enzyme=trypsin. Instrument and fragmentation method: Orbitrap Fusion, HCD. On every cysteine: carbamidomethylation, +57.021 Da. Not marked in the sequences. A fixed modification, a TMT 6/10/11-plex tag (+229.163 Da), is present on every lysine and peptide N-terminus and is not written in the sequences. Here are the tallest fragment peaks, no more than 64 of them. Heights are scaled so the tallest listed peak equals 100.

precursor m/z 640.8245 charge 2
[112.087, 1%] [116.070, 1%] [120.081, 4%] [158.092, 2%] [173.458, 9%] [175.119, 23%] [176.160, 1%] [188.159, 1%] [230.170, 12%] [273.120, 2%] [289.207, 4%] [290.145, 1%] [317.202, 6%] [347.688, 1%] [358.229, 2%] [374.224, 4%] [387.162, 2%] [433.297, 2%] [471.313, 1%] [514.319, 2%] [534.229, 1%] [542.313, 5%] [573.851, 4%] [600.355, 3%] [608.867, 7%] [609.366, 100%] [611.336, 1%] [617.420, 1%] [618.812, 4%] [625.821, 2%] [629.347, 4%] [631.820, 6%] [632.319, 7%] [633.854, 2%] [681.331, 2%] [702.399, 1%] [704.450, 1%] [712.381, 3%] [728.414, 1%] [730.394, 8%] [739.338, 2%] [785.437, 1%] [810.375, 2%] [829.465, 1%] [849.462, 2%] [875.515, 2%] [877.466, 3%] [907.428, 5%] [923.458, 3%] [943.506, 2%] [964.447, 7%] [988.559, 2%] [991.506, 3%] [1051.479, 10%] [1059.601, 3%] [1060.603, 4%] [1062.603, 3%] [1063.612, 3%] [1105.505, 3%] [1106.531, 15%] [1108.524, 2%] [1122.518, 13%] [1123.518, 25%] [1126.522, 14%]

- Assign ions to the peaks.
  175.119 → y1
290.145 → y2
739.338 → y6
810.375 → y7
907.428 → y8
964.447 → y9
317.202 → b1
374.224 → b2
542.313 → b4
629.347 → b5
730.394 → b6
877.466 → b7
991.506 → b8
1106.531 → b9
158.092 → y1-NH3
273.120 → y2-NH3
387.162 → y3-NH3
534.229 → y4-NH3
611.336 → b5-H2O
712.381 → b6-H2O
289.207 → a1
514.319 → a4
702.399 → a6
849.462 → a7
631.820 → p-H2O²⁺
112.087 → imm. R-NH3
120.081 → imm. F
230.170 → whole tag
632.319 → p-H2O²⁺ M+1

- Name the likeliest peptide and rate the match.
  SGPASTFNDR
Posterior probability: 99%
Not ruled out: none found

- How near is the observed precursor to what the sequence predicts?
  The expected m/z is 640.8253, making the error -1.2 ppm.

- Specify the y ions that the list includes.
  y1, y2, y6, y7, y8 and y9.

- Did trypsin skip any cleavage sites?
  No missed cleavages.